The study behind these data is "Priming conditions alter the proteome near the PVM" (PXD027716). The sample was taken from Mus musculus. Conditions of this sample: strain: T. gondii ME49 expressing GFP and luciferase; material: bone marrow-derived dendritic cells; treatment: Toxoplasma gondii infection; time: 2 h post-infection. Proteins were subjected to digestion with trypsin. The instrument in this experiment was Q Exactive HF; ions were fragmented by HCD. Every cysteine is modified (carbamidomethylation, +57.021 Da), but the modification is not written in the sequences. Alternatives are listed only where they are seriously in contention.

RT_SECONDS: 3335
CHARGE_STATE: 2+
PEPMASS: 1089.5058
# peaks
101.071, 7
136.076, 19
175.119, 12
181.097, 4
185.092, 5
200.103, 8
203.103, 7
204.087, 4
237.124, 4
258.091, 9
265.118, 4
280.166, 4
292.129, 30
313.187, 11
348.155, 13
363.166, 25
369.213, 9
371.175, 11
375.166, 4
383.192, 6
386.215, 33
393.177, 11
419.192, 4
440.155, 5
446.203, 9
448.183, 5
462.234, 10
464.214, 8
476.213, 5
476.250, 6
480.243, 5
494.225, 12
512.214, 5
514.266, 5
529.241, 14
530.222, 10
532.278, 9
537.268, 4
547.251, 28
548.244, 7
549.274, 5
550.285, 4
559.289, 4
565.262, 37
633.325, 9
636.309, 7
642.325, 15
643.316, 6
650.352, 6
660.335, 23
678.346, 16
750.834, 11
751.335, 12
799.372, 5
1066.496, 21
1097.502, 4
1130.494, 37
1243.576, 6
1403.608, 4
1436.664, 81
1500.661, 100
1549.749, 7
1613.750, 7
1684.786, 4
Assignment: TTYQALPCLPSM(ox)YSYPNR (prob. 0.99)
Explained intensity: 81%
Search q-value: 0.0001
Taxon: Mus musculus
Order not fixed by the main ion series: Y3-Q4, P10-M12, P16-N17
Identified fragments: 101.071 imm Q | 136.076 imm Y | 175.119 y1 | 185.092 b2-H2O | 200.103 internal QA | 203.103 b2 | 237.124 internal TY-CO | 258.091 internal PC | 265.118 internal TY | 292.129 internal YQ | 313.187 internal QAL | 348.155 b3-H2O | 363.166 internal YQA | 371.175 internal LPC | 375.166 internal YPN | 386.215 y3 | 393.177 internal TYQ | 464.214 internal TYQA | 476.213 b4-H2O | 476.250 internal YQAL | 494.225 b4 | 537.268 a5 | 547.251 b5-H2O | 549.274 y4 | 565.262 b5 | 636.309 y5 | 650.352 a6 | 660.335 b6-H2O | 678.346 b6 | 750.834 y12 2+ | 751.335 y12 2+ 13C | 799.372 y6 | 1066.496 y9-CH4SO | 1130.494 y9 | 1243.576 y10 | 1403.608 y11 | 1436.664 y12-CH4SO | 1500.661 y12 | 1549.749 y13-CH4SO | 1613.750 y13 | 1684.786 y14